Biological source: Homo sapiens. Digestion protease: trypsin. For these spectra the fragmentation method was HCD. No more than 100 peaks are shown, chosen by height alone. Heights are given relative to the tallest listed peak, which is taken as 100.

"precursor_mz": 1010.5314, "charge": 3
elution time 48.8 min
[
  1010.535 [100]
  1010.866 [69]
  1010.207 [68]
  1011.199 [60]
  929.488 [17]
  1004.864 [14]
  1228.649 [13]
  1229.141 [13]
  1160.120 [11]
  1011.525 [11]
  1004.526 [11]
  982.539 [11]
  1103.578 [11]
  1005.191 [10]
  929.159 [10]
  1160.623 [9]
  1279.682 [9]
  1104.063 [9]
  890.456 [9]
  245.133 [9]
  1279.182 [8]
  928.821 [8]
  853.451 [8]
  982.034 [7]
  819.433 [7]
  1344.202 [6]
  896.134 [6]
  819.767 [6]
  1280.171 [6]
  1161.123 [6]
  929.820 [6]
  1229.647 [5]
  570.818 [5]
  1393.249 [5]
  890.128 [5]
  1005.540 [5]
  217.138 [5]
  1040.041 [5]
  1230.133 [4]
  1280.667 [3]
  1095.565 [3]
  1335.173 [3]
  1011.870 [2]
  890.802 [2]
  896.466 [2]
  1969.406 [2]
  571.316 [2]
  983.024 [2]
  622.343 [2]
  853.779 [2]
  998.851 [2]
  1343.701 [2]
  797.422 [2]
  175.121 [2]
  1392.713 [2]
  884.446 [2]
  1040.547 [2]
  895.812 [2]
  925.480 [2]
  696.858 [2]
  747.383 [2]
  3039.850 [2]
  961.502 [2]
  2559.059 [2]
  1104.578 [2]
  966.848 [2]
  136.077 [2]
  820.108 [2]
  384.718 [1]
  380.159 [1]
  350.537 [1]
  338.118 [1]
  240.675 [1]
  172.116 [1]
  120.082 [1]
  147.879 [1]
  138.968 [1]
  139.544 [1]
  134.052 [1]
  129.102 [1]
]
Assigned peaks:
175.12  y1 +R
622.34  y5
570.82  y9^2
1392.71  y11 +HD
696.86  y11^2
747.38  y12^2 +T
925.48  y15^2 +KEV
982.03  y16^2 +L
1103.58  y18^2 +QD
1160.12  y19^2 +L
1228.65  y20^2 +H
1279.18  y21^2 +T
928.82  y23^3 +VQ
245.13  b2 +ML
217.14  a2
1004.53  precursor-NH3^3
1010.21  precursor^3
136.08  imm Y
571.32  y9^2 M+1
929.16  y23^3 M+1
929.49  y23^3 M+2
929.82  y23^3 M+3
982.54  y16^2 M+1
1004.86  precursor-NH3^3 M+1
1005.19  precursor-NH3^3 M+2
1010.54  precursor^3 M+1
1010.87  precursor^3 M+2
1011.20  precursor^3 M+3
1160.62  y19^2 M+1
1161.12  y19^2 M+2
1229.14  y20^2 M+1
1229.65  y20^2 M+2
1279.68  y21^2 M+1
Proposed peptide: MLVQTHLQDLKEVTHDLLYEGYRAR selected as M+1, 55% or MLVQ[Deamidated]THLQDLKEVTHDLLYEGYRAR, 35%
From protein: Septin-1 (SEPTIN1, Q8WYJ6) | Species: Homo sapiens | Neutral mass: 3028.572 Da (M+1 peak)